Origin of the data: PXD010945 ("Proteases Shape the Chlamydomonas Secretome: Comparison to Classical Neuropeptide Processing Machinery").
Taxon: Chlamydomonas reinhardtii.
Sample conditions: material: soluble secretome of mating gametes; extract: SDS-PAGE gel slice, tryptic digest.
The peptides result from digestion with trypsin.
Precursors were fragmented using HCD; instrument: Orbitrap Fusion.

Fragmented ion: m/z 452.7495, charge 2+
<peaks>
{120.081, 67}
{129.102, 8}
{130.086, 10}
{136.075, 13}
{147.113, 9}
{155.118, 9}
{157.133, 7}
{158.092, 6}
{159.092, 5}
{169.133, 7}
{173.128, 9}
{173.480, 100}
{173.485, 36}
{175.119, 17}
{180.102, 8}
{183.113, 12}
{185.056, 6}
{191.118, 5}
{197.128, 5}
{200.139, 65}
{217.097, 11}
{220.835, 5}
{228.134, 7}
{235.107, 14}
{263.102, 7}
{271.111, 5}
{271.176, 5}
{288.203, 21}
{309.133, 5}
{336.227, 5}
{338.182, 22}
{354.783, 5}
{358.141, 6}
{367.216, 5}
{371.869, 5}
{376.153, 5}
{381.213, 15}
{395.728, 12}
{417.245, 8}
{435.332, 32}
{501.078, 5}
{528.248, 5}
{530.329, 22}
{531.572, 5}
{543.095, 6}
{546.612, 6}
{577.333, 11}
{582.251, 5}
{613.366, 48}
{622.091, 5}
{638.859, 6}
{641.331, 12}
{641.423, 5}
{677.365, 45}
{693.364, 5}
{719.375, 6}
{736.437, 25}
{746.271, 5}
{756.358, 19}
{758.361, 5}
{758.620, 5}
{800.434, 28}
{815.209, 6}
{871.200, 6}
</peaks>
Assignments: y(1) +R at 175.119, y(2) +I at 288.203, y(3) +E at 417.245, y(4) +L at 530.329, y(5) +M(+15.99) at 677.365, y(6)^2 +I at 395.728, b(2) +NI at 228.134, y(1)-NH3 at 158.092, y(2)-NH3 at 271.176, y(5)-CH4SO at 613.366, b(3)-NH3 at 358.141, a(2) at 200.139
Proposed sequence: NIM(+15.99)LEIR - high
Mods: oxidation on M3
Elemental formula: C38H69N11O12S
Explained intensity: 29%
Backbone bonds with an ion: 6 of 6
Protein: Prokaryotic-type class I peptide chain release factors domain-containing protein (CHLRE_16g673617v5, A0A2K3CVR4)
Position in protein: 111-117
Neutral mass: 903.484 Da
Order taken from the database: none